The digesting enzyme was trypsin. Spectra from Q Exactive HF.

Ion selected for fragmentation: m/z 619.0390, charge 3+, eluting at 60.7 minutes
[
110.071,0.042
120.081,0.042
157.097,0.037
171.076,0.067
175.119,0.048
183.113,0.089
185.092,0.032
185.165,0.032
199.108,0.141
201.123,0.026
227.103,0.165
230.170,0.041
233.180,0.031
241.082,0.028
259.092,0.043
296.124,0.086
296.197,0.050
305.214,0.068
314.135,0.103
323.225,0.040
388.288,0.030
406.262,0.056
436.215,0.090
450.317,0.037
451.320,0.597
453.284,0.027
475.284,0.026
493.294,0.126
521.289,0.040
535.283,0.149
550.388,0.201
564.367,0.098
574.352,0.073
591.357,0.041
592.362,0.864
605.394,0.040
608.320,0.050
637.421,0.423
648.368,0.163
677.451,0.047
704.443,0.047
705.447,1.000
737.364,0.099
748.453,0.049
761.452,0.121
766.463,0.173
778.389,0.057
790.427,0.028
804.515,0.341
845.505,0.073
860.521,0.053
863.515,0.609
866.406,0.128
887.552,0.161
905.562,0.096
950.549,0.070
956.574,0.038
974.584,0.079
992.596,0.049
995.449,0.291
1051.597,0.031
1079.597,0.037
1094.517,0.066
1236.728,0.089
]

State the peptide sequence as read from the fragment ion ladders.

Precursor m/z = 619.0390, charge = 3+, neutral mass = 1854.095 Da.

y series (read from the C-terminus; start 19.018, water plus a proton):
y1 451.320: +432.302 = K(+304.21)
y2 550.388: +99.068 = V
y3 637.421: +87.033 = S
y4 766.463: +129.042 = E
y5 863.515: +97.052 = P
y6 950.549: +87.034 = S
y7 1051.597: +101.048 = T
Delta mass, final y ion to intact peptide (MH+): 803.51 = residues left unassigned

b series, N-terminal end first, starting from the mass of a proton (1.007):
b1 406.262: +405.255 = T with the terminal +304.21
b2 493.294: +87.032 = S
b3 592.362: +99.068 = V
b4 705.447: +113.085 = L/I
b5 804.515: +99.068 = V
b6 905.562: +101.047 = T
b7 992.596: +87.034 = S

The sequence assigned to this spectrum is [TMTpro]-TSVIVTSPESVK[TMTpro], and its computed mass is 1854.096 Da. Note that the steps do not separate L from I.

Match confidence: 99%
Annotation:
int(SP-CO)	157.097
int(VT-H2O)	183.113
int(SP)	185.092
int(PE-CO)	199.108
int(VT)	201.123
int(PE)	227.103
int(SPE-H2O)	296.124
whole tag	305.214
int(SPE)	314.135
b1	406.262
y1	451.320
b2-H2O	475.284
b2	493.294
y2	550.388
a3	564.367
b3-H2O	574.352
b3	592.362
y3	637.421
a4	677.451
b4	705.447
y4-H2O	748.453
y4	766.463
b5	804.515
y5-H2O	845.505
y5	863.515
b6-H2O	887.552
b6	905.562
y6	950.549
b7-H2O	974.584
b7	992.596
y7	1051.597
Likely co-fragmented peptide: [TMTpro]-SESEEEVLLVSSSR/3 at m/z 618.99, with y1 175.119, y4 436.215, b2 521.289, y5 535.283, b3 608.320, y6 648.368, b4 737.364, y7 761.452, y8 860.521, b5 866.406, b6 995.449, b7 1094.517